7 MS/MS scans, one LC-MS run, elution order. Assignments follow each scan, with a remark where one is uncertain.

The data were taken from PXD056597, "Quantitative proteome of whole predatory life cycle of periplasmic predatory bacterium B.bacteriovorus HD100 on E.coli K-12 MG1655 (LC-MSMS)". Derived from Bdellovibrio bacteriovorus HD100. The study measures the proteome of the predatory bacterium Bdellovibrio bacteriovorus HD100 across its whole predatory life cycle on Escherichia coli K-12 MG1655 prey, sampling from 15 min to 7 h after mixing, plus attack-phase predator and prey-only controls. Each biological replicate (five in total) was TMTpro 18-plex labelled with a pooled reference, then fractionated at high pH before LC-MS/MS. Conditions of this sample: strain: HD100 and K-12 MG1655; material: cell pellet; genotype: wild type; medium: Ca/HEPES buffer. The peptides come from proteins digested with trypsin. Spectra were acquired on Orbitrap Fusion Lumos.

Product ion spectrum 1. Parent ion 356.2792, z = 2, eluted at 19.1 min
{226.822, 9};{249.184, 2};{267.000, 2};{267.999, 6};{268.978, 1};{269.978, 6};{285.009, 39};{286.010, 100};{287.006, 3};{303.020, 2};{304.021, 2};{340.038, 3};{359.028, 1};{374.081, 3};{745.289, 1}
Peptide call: unidentified
Observed mass: 710.544 Da

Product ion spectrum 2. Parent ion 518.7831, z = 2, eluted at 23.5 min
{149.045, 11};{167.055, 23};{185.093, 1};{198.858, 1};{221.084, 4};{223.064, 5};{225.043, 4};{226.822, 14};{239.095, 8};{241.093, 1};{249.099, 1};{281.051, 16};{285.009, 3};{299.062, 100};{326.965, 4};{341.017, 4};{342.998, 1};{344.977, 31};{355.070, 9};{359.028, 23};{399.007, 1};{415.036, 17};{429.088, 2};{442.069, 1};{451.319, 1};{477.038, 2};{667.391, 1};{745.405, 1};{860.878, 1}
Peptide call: [Acetyl]-AANASEK[TMTpro] (0.35)
Observed mass: 1035.552 Da
Identified fragments: {"185.093": "b2", "451.319": "y1", "667.391": "y3"}

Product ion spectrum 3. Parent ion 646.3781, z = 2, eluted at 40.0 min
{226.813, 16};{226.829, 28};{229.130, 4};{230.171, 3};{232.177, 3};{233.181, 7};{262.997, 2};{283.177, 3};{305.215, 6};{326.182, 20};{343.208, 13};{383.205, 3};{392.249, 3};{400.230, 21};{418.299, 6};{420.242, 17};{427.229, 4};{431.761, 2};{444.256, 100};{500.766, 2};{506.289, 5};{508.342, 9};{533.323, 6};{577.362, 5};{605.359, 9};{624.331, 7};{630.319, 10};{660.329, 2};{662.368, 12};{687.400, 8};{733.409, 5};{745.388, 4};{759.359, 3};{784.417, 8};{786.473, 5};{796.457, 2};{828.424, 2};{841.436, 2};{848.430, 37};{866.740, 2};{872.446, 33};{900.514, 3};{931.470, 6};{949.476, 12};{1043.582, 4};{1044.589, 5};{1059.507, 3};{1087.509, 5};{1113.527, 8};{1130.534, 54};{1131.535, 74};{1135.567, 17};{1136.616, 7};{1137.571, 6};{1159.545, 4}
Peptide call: unknown
Observed mass: 1290.742 Da
Some peaks fit a peptide that may have been co-isolated: [TMTpro]-DIEADTPAR, 2+, precursor 646.34. Ions: y3 343.208, y4 444.256, b2 533.323, y6 630.319, b3 662.368, b4 733.409, y7 759.359, b5 848.430, y8 872.446, b6 949.476

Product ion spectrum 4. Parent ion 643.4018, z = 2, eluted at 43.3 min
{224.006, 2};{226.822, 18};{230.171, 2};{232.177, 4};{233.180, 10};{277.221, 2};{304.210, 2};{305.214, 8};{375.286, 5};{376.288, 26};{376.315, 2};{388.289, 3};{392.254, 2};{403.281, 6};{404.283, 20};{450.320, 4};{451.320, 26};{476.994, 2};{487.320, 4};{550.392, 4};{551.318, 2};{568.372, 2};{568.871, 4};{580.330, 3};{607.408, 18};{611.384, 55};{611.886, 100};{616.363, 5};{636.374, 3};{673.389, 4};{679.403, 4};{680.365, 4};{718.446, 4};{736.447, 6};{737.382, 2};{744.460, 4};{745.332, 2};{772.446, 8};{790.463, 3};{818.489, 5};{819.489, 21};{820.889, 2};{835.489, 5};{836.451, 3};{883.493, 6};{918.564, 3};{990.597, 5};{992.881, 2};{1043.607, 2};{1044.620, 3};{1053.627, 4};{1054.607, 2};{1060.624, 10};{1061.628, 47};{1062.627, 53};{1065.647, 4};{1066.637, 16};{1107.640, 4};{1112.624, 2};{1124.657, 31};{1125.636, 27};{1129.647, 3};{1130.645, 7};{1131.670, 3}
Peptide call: [TMTpro]-STSVGVK[TMTpro] (0.45)
Observed mass: 1284.789 Da
Identified fragments: {"305.214": "whole tag", "392.254": "b1", "451.320": "y1", "550.392": "y2", "580.330": "b3", "607.408": "y3", "679.403": "b4", "835.489": "b6"}

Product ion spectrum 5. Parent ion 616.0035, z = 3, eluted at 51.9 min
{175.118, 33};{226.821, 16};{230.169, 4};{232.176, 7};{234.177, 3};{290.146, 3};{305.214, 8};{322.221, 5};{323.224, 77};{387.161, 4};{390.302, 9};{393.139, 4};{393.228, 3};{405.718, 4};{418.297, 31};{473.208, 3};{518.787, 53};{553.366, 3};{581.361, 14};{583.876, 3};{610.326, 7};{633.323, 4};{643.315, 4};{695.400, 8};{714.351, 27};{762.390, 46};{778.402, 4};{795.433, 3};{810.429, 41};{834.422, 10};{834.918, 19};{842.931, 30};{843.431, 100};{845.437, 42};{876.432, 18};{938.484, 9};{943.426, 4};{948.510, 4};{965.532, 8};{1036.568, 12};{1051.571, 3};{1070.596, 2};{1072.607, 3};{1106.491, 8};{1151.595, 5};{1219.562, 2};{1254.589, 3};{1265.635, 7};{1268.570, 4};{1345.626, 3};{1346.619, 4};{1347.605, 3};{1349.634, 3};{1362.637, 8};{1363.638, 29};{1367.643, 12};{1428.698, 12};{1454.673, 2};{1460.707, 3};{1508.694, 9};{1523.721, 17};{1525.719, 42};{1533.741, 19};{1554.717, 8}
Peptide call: no confident match
Observed mass: 1844.989 Da

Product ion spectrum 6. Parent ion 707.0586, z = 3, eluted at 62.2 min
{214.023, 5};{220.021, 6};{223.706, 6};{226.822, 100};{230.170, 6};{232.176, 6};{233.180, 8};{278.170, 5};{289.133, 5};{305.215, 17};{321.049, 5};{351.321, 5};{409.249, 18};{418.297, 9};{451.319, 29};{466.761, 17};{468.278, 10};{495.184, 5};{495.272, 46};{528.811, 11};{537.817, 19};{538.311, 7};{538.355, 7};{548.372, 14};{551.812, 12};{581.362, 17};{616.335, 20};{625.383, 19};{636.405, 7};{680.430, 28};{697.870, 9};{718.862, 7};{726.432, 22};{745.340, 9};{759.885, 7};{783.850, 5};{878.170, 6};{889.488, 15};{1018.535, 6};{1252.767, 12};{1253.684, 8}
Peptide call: unknown
Observed mass: 2118.154 Da

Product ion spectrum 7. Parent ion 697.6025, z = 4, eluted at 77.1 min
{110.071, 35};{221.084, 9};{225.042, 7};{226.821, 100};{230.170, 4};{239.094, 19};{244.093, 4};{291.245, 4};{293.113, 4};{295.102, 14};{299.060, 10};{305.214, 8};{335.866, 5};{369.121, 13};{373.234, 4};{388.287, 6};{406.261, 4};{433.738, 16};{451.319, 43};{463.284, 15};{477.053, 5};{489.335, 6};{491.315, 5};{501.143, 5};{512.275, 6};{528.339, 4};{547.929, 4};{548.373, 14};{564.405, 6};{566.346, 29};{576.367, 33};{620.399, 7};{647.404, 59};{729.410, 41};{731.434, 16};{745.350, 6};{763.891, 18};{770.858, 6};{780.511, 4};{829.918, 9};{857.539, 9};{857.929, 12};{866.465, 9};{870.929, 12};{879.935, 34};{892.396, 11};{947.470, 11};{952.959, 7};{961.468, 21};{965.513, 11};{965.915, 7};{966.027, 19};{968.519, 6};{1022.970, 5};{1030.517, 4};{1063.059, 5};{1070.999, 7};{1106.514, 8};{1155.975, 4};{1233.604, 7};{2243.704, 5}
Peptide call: unassigned
Observed mass: 2786.381 Da